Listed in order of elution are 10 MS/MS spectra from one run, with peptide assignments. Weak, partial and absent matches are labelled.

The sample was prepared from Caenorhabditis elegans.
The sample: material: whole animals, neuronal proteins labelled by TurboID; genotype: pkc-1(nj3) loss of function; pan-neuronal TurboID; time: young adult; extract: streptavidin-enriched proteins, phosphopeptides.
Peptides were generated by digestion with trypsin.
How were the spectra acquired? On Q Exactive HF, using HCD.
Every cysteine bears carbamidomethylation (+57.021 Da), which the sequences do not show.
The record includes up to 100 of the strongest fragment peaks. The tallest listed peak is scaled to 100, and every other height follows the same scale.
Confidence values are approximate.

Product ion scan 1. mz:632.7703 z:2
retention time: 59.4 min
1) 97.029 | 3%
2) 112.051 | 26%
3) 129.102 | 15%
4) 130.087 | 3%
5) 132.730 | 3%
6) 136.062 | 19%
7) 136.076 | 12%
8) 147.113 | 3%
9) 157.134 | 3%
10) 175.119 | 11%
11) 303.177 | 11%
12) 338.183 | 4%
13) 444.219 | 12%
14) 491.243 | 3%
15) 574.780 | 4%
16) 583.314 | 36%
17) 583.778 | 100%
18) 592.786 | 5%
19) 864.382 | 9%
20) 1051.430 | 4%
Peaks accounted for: none
Sequences that fit: no reliable match
Observed mass: 1263.526 Da

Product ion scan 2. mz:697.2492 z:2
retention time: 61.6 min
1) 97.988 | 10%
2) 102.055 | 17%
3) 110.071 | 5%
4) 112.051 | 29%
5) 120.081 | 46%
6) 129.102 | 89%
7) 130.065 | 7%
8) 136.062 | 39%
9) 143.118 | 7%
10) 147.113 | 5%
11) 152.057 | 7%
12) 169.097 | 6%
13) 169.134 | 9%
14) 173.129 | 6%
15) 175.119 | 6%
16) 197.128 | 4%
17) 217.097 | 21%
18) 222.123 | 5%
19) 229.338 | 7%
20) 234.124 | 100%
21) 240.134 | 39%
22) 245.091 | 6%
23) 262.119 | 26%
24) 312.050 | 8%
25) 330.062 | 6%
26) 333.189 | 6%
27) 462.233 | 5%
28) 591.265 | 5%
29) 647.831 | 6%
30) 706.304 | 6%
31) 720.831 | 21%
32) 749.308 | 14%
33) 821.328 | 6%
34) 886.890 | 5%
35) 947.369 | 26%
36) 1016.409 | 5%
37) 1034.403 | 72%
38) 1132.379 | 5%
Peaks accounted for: y1 175.12, y3 333.19, y4 462.23, y6 706.30, y7 821.33, y10 1132.38, b2 262.12, y9-H3PO4 947.37, y10-H3PO4 1034.40, b2-NH3 245.09, a2 234.12, imm. E 102.06, imm. F 120.08
Sequences that fit:
1) NFSGS(ph)DDEESAR (0.95)
2) NFS(ph)GSDDEESAR (0.05)
Observed mass: 1392.484 Da

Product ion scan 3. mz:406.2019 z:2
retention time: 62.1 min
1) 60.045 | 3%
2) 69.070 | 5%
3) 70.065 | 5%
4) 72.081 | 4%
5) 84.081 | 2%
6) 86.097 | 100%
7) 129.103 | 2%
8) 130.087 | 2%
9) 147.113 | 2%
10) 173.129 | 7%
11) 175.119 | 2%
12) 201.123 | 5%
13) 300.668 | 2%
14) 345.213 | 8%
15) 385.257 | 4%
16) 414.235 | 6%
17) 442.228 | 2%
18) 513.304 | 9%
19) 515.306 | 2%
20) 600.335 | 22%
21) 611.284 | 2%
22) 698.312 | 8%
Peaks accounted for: y1 147.11, y3 345.21, y5 611.28, y6 698.31, b2 201.12, y1-H2O 129.10, y1-NH3 130.09, y4-H3PO4 414.24, y5-H3PO4 513.30, y6-H3PO4 600.34, y6-H3PO4++ 300.67, a2 173.13, imm. S 60.05, imm. P 70.07, imm. V 72.08, imm. K-NH3 84.08, imm. L/I 86.10
Sequences that fit:
1) ISVS(ph)PTK (0.95)
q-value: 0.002 | Observed mass: 810.389 Da

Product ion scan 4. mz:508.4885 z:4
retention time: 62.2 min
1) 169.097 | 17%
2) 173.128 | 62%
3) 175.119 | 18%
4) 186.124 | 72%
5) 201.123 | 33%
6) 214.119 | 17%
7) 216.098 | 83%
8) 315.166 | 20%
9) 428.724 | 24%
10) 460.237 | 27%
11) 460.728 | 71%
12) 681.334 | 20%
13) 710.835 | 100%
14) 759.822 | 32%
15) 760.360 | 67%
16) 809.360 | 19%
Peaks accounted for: y7 681.33, y14++ 759.82, y15++ 809.36, b2 201.12, b3 315.17, y2-H2O 186.12, y14-H3PO4++ 710.84, y15-H3PO4++ 760.36, a2 173.13, int. NV 214.12, int. TN 216.10
Sequences that fit:
1) VTNVVAQERADS(ph)PEGHGGK (0.90)
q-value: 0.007 | Observed mass: 2029.925 Da

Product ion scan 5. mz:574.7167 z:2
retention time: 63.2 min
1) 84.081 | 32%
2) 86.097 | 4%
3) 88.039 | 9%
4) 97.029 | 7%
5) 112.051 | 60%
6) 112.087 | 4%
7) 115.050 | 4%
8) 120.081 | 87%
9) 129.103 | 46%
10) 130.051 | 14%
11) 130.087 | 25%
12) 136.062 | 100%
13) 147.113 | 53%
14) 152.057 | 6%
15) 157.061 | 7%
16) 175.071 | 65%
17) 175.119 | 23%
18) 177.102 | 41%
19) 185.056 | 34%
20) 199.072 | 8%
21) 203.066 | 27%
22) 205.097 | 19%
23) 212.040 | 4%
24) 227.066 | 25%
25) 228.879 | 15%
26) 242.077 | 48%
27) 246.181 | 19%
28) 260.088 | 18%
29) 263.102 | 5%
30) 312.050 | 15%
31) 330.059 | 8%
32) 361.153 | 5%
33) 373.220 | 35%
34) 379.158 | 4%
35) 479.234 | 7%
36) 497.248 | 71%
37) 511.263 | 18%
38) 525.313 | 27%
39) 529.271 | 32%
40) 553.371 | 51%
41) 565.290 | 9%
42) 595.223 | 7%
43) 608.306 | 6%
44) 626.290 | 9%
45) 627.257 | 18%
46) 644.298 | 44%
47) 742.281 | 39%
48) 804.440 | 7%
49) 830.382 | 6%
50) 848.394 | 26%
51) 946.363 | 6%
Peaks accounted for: y1 175.12, y3 373.22, y5 627.26, y6 742.28, y8 946.36, b2 203.07, b3 260.09, y5-H3PO4 529.27, y6-H3PO4 644.30, y8-H3PO4 848.39, b2-H2O 185.06, b3-H2O 242.08, a1 88.04, a2 175.07, int. GF-CO 177.10, int. GF 205.10, int. FD 263.10, imm. R-NH3 112.09, imm. F 120.08
Sequences that fit:
1) DSGFDSS(ph)PTR (0.75)
2) DSGFDS(ph)SPTR (0.15)
Observed mass: 1147.419 Da

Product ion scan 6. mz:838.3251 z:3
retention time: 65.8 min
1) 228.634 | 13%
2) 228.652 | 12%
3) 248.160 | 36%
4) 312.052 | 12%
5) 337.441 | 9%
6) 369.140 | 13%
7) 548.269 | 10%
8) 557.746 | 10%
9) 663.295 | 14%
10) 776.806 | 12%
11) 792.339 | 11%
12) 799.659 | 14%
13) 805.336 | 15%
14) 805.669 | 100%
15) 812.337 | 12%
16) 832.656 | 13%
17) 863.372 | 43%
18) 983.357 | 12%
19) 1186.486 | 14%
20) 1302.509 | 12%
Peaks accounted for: none
Sequences that fit: no reliable match
Observed mass: 2511.953 Da

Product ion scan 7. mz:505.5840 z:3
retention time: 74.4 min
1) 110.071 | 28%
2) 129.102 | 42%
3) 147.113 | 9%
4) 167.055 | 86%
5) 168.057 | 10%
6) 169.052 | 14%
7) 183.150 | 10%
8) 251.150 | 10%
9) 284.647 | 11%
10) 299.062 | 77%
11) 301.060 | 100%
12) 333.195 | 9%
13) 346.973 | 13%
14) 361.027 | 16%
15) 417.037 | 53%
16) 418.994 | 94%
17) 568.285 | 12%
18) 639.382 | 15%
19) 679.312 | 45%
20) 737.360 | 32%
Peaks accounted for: none
Sequences that fit: no reliable match
Observed mass: 1513.730 Da

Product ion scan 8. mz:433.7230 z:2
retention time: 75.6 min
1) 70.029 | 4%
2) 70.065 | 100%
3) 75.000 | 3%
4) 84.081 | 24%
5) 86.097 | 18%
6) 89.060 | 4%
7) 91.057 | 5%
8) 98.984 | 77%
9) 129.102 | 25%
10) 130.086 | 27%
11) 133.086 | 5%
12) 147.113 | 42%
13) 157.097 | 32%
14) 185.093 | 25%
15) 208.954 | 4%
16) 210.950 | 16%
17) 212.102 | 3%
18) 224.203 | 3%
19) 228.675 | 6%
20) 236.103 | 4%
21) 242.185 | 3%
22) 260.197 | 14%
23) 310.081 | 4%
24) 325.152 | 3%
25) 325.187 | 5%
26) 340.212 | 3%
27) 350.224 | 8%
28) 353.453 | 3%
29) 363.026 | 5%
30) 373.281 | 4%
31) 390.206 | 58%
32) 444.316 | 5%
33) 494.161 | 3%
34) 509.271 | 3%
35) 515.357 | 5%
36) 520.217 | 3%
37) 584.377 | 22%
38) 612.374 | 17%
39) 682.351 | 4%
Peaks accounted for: y1 147.11, y2 260.20, y3 373.28, y4 444.32, y5 515.36, y6 682.35, y7++ 390.21, b2 185.09, b5 494.16, y1-H2O 129.10, y1-NH3 130.09, y2-H2O 242.19, y6-H3PO4 584.38, b4-H3PO4 325.15, b6-H3PO4 509.27, a2 157.10, int. S(ph)AA 310.08, int. PS(ph)AAL 520.22, imm. P 70.07, imm. K-NH3 84.08, imm. L/I 86.10
Sequences that fit:
1) SPS(ph)AALLK (0.99)
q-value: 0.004 | Observed mass: 865.431 Da

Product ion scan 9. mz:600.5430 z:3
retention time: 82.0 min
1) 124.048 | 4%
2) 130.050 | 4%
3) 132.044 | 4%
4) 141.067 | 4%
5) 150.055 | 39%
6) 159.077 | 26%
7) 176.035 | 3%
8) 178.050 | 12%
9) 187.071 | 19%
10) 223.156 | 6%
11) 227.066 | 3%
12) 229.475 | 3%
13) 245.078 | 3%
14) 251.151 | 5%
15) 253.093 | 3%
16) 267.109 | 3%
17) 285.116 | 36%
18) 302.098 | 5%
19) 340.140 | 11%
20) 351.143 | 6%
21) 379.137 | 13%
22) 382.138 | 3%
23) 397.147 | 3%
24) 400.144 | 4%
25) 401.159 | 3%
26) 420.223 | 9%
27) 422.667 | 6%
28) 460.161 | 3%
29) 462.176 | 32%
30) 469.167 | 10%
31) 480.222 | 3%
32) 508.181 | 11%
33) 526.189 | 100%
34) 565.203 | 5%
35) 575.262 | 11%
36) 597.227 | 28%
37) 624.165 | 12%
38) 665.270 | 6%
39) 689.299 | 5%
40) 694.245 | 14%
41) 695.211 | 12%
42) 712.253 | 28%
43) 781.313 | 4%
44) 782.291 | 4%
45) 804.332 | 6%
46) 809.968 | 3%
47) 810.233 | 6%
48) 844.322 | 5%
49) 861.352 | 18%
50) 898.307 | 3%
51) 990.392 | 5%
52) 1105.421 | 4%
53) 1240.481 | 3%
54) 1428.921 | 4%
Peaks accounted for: none
Sequences that fit: no confident match
Observed mass: 1798.607 Da

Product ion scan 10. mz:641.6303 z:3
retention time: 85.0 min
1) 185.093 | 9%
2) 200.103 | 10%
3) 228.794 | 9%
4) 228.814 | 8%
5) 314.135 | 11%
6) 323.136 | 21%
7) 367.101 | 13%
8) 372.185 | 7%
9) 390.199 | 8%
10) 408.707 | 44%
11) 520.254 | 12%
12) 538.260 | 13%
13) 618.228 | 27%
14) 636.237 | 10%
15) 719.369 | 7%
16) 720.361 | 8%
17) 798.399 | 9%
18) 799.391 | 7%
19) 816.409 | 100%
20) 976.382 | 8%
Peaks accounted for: y3 390.20, y6 719.37, y7 816.41, y7++ 408.71, b2 200.10, b3 367.10, b6 636.24, y3-H2O 372.19, y7-H2O 798.40, y7-NH3 799.39, b6-H3PO4 538.26, b6-H2O 618.23, b10-H2O 976.38, int. PS 185.09, int. PTD 314.14
Sequences that fit:
1) AQS(ph)PATPSSSLPTDIENK (0.85)
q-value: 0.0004 | Observed mass: 1921.869 Da